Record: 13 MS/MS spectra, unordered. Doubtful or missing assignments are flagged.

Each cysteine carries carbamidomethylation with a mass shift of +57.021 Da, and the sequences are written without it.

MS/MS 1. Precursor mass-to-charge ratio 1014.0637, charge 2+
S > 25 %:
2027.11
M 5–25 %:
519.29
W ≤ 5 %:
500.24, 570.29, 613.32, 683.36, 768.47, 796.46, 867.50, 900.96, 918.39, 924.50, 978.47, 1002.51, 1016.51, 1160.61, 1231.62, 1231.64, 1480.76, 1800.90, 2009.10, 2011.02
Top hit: unassigned

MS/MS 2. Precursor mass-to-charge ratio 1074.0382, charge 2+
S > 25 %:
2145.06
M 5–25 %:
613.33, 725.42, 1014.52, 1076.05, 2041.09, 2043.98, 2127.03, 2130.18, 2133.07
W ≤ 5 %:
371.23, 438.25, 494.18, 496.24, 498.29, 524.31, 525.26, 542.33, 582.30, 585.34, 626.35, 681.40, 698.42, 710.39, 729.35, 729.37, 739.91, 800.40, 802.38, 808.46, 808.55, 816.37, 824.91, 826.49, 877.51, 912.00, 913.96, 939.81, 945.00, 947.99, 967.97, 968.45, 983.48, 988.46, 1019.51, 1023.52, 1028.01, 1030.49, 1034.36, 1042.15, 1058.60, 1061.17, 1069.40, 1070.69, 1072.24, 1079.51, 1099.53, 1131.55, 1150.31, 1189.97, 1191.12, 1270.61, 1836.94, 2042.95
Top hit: no reliable match

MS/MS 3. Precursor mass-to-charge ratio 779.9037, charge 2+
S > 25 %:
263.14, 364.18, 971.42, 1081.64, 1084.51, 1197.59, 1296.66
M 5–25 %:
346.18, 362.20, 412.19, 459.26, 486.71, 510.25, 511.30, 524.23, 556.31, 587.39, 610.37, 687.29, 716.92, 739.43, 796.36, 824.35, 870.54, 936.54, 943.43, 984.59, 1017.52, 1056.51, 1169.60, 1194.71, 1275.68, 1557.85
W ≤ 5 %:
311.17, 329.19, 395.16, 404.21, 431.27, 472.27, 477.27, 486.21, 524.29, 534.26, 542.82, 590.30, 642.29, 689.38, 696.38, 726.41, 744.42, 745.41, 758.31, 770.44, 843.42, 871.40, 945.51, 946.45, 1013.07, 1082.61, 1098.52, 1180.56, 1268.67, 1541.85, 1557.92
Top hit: not identified

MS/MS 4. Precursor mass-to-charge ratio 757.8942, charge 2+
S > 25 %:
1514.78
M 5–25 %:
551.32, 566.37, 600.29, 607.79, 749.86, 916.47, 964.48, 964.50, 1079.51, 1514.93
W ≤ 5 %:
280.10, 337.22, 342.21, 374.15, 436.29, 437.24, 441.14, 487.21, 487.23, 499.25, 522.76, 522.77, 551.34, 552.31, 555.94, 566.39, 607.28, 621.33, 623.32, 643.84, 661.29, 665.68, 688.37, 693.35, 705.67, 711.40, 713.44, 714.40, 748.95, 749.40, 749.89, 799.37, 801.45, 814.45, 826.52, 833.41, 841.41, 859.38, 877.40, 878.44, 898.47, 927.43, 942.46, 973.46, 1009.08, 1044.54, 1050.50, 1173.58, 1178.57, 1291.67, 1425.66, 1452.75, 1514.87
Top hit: DIIEQDIDVLDAR
Confidence in the match: high, 90%
Stretches of unproven order: D1-I2, D8-R13
Peaks accounted for: 688.37 -> y6 | 801.45 -> y7 | 916.47 -> y8 | 1044.54 -> y9 | 522.77 -> y9(2+) | 1173.58 -> y10 | 643.84 -> y11(2+) | 342.21 -> b3 | 898.47 -> y8-H2O | 1514.78 -> parent

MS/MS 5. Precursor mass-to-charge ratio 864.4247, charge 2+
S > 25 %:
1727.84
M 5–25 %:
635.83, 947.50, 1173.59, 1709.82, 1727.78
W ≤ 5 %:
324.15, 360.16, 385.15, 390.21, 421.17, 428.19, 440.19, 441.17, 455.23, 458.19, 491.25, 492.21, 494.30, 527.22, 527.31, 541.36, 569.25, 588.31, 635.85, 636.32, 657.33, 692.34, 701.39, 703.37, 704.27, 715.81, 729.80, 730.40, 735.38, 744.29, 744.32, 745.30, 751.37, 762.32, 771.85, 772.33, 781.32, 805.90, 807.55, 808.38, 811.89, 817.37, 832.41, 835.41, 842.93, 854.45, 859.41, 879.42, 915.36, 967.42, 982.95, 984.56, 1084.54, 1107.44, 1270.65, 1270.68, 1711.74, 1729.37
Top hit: QVDDPPEPVYANVER
Confidence in the match: moderate, 80%
Peaks accounted for: 588.31 -> y5 | 751.37 -> y6 | 947.50 -> y8 | 1173.59 -> y10 | 1270.65 -> y11 | 635.83 -> y11(2+) | 458.19 -> b4 | 441.17 -> b4-NH3 | 1727.84 -> parent

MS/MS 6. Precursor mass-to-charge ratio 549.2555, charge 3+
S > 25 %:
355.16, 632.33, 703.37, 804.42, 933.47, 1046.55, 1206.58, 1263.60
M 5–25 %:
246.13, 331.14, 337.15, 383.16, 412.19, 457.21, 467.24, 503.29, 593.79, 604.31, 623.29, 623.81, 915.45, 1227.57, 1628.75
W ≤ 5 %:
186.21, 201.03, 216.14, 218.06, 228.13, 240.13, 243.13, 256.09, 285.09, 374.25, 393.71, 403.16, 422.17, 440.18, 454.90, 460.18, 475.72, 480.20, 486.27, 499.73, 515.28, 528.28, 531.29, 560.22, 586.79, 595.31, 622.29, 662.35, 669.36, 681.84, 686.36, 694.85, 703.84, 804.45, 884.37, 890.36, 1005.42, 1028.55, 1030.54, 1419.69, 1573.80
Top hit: not identified

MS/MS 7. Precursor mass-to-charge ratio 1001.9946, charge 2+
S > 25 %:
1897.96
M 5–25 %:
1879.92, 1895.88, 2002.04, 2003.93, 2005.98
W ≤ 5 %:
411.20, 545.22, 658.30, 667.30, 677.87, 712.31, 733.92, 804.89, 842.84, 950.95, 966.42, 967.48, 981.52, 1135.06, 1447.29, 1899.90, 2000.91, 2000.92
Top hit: no peptide assigned

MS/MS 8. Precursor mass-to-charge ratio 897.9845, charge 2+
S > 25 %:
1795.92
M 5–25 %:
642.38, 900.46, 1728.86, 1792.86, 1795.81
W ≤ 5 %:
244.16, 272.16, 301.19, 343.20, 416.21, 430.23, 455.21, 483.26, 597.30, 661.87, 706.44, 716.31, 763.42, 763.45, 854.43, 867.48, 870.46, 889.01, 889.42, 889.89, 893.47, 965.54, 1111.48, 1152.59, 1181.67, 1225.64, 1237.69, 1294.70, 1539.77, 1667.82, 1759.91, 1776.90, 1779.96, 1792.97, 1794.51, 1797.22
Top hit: none found

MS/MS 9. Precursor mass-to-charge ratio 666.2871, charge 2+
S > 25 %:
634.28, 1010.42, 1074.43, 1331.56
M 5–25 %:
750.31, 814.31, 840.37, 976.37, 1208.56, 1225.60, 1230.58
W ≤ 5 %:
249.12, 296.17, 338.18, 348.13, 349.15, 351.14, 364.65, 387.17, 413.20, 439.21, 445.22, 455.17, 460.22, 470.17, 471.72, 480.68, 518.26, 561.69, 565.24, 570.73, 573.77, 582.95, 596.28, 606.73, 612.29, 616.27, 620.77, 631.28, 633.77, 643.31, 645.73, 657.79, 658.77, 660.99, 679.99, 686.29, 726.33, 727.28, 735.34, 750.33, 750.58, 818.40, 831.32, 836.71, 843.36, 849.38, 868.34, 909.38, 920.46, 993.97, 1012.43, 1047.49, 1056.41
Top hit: KEPYSEEM[Oxidation]M[Oxidation]R
Confidence in the match: very low, 30%
Peaks accounted for: 727.28 -> y5 | 814.31 -> y6 | 1074.43 -> y8 | 518.26 -> b4 | 1010.42 -> b8 | 750.31 -> y6-CH4SO | 1056.41 -> y8-H2O | 634.28 -> parent-CH4SO(2+) | 1331.56 -> parent

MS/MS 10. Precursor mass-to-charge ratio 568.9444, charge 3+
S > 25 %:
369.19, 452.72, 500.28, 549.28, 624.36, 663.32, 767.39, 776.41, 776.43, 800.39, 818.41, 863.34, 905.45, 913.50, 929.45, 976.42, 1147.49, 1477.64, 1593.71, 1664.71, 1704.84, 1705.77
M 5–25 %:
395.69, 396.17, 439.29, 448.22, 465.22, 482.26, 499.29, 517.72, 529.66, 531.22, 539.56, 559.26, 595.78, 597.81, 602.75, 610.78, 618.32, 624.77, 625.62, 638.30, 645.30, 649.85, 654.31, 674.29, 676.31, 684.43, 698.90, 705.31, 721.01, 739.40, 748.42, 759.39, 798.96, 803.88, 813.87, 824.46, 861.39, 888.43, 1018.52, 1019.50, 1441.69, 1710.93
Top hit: no confident match

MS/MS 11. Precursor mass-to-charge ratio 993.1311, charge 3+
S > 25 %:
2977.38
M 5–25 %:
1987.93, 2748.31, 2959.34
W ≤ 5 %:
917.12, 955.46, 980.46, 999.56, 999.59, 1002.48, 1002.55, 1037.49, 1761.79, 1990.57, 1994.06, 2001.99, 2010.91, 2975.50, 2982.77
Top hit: DNPEAAVHIFEGTHENPELIWNDSSR
Confidence in the match: very low, 30%
Peaks accounted for: 2748.31 -> y24 | 1761.79 -> b16 | 2977.38 -> parent

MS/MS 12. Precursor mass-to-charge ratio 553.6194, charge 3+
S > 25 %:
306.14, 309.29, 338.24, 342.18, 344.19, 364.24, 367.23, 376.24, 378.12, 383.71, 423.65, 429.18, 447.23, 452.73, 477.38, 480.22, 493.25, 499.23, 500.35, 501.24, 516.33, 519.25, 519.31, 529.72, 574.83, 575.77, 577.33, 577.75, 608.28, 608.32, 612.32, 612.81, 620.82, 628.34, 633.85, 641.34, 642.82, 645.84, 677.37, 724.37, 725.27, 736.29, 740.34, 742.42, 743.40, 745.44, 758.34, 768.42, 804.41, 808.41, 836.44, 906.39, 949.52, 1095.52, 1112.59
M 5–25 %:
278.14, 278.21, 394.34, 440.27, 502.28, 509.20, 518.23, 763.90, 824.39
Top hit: unidentified

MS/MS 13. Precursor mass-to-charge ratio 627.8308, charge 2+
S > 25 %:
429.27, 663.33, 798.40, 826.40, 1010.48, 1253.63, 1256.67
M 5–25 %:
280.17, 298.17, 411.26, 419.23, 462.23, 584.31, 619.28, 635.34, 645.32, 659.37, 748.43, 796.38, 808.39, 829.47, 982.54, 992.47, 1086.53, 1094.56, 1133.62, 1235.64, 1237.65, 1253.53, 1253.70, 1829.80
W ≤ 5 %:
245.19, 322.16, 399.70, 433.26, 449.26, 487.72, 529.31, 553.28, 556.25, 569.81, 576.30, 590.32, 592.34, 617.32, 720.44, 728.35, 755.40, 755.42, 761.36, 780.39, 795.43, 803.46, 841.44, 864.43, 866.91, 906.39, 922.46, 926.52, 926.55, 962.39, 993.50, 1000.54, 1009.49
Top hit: unidentified

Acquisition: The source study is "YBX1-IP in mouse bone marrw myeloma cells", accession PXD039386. Source organism: Mus musculus. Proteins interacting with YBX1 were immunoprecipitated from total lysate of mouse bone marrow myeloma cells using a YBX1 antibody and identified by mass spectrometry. Cell lysis, YBX1 immunoprecipitation, SDS-PAGE, in-gel reduction (DTT), alkylation (iodoacetamide) and trypsin digestion, peptide extraction with acetonitrile/formic acid; LC-MS/MS on Q Exactive HF. Peptides were generated by digestion with trypsin. How were the spectra acquired? On Q Exactive HF, using CID.